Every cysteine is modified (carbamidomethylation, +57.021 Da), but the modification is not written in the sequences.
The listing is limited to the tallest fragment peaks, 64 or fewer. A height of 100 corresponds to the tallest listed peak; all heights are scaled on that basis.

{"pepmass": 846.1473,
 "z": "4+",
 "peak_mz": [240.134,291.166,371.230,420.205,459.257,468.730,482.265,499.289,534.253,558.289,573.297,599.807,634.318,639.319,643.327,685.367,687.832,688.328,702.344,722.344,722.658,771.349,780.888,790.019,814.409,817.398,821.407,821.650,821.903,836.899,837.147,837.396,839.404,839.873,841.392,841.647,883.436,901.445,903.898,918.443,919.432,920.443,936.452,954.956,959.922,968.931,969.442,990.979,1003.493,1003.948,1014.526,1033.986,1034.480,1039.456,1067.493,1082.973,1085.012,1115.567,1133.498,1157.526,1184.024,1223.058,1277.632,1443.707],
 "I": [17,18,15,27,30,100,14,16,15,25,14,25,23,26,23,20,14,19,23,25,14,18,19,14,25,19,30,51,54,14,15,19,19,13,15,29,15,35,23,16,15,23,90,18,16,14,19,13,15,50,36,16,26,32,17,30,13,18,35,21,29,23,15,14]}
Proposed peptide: KEIQWESLTTSAAEGAHPS(+79.97)PLMPHENPASGK via the M+1 peak - 99%
PTMs: phosphorylation on S19 | Chemical formula: C143H223N40O51PS | Calculated mass: 3379.5544 Da | Share of listed intensity explained: 84% | From protein: G-protein coupled receptor 143 (GPR143, P51810) | Location: 325-355 | Neutral mass: 3380.560 Da (M+1 peak) | Order taken from the database: K1-I3, A13-E14, G15-A16, P18-S19, P20-L21, P27-A28, S29-K31
Peak assignments: y3 = 291.166 | y5 = 459.257 | y6 = 573.297 | y7 = 702.344 | y8 = 839.404 | y8 2+ = 420.205 | y9 = 936.452 | y9 2+ = 468.730 | y10 = 1067.493 | y10 2+ = 534.253 | y12 = 1277.632 | y12 2+ = 639.319 | y14 2+ = 771.349 | y15 2+ = 839.873 | y17 2+ = 903.898 | y19 2+ = 1003.948 | y20 2+ = 1039.456 | y21 2+ = 1082.973 | y22 2+ = 1133.498 | y23 2+ = 1184.024 | b3 = 371.230 | b4 = 499.289 | b5 = 685.367 | b6 = 814.409 | b7 = 901.445 | b8 = 1014.526 | b9 = 1115.567 | b9 2+ = 558.289 | b17 2+ = 920.443 | b21 2+ = 1157.526 | b22 2+ = 1223.058 | y9-H2O = 918.443 | y9-NH3 = 919.432 | y14-H3PO4 = 1443.707 | y18-NH3 2+ = 959.922 | y19-H3PO4 2+ = 954.956 | y21-H3PO4 2+ = 1033.986 | b2-H2O = 240.134 | b4-NH3 = 482.265 | b7-H2O = 883.436 | b10-H2O 2+ = 599.807 | b11-H2O 2+ = 643.327 | b19-H3PO4 2+ = 1003.493 | precursor-H3PO4 4+ = 821.407 | precursor-H2O 4+ = 841.392 | precursor-NH3 4+ = 841.647 | precursor-H3PO4 4+ iso1 = 821.650 | precursor-H3PO4 4+ iso2 = 821.903 | y21-H3PO4 2+ iso1 = 1034.480

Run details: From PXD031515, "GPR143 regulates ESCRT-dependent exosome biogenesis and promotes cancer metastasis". Sample organism: Homo sapiens. Mass spectrometer: Q Exactive.